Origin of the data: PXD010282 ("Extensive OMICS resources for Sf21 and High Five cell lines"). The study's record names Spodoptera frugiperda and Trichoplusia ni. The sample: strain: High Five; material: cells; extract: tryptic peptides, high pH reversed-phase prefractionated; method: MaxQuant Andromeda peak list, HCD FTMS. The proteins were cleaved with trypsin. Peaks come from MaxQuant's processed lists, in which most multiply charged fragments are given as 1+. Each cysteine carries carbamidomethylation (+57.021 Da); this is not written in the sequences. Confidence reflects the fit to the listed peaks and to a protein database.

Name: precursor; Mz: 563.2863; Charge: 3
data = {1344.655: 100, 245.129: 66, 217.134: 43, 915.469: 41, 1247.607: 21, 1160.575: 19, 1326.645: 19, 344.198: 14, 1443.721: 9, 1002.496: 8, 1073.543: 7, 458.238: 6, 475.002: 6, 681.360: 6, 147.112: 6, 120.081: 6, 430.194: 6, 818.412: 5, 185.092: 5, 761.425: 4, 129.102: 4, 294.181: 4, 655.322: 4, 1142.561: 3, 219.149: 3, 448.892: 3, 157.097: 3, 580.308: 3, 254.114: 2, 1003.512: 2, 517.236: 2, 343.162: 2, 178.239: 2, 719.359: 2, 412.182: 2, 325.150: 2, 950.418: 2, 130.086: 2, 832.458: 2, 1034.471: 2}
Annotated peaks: y(1) = 147.112; y(2) = 294.181; y(5) = 580.308; y(6) = 681.360; y(7) = 818.412; y(8) = 915.469; y(8) 2+ = 458.238; y(9) = 1002.496; y(10) = 1073.543; y(11) = 1160.575; y(12) = 1247.607; y(13) = 1344.655; y(13) 3+ = 448.892; y(14) = 1443.721; b(2) = 245.129; b(3) = 344.198; y(1)-H2O = 129.102; y(1)-NH3 = 130.086; y(11)-H2O = 1142.561; y(13)-H2O = 1326.645; a(2) = 217.134; int(PS-CO) = 157.097; int(PS) = 185.092; int(PSSA) = 343.162; int(PSSAS) = 430.194; immonium F = 120.081
Possible sequences:
1. PFVPSSASPHTNATFK: 0.99
Calculated monoisotopic mass: 1686.8366 Da
Precursor mass error: +0.3 ppm
Share of listed intensity explained: 92%
Cleavages seen: 12 of 15
Source protein: Metal transporter CNNM4-like (LOC113505583, A0A7E5WVI5)
Position in protein: 896-911
Organism: Trichoplusia ni
Neutral mass: 1686.837 Da